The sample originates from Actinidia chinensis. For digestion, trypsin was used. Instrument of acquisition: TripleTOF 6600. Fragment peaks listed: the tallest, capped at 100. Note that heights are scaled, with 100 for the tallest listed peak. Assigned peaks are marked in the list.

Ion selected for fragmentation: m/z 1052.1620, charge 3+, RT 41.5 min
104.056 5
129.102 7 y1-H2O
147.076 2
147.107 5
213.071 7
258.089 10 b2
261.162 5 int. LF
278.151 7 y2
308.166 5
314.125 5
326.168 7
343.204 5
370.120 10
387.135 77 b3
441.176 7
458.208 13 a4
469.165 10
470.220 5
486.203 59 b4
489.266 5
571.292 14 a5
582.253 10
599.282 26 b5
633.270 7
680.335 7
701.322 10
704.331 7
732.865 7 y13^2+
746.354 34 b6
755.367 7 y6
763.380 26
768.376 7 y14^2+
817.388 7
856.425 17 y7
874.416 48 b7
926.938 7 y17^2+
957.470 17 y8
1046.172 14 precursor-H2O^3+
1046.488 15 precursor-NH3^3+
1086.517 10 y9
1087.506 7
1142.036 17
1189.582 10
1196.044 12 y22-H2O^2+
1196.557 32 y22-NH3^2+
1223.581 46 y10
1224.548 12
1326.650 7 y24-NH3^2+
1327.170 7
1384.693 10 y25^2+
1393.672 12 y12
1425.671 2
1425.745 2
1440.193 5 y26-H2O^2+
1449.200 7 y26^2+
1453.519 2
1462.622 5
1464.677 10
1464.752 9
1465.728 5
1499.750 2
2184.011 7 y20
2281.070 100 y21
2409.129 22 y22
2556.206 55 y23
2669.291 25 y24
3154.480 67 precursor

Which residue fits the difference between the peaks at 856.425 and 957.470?
Taking the difference yields 101.045, in agreement with threonine (T), residue mass 101.048.

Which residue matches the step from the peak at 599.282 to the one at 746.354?
Difference 147.072, in line with phenylalanine (F) (residue mass 147.068).

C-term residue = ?
Residue: lysine (K).

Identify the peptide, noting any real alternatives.
C[+57.0215]PEVLFQPSMIGMEAAGIHETTYNSIMK, probability 99%

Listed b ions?
b2, b3, b4, b5, b6 and b7.

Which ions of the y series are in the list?
y2, y6, y7, y8, y9, y10, y12, y13, y14, y17, y20, y21, y22, y23, y24, y25 and y26.

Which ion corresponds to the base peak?
m/z 2281.070 is assigned as y21, that is, the last 21 residues (PSMIGMEAAGIHETTYNSIMK), charge 1+.

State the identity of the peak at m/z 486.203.
The ion b4 accounts for m/z 486.203: the first 4 residues (CPEV), charge 1+.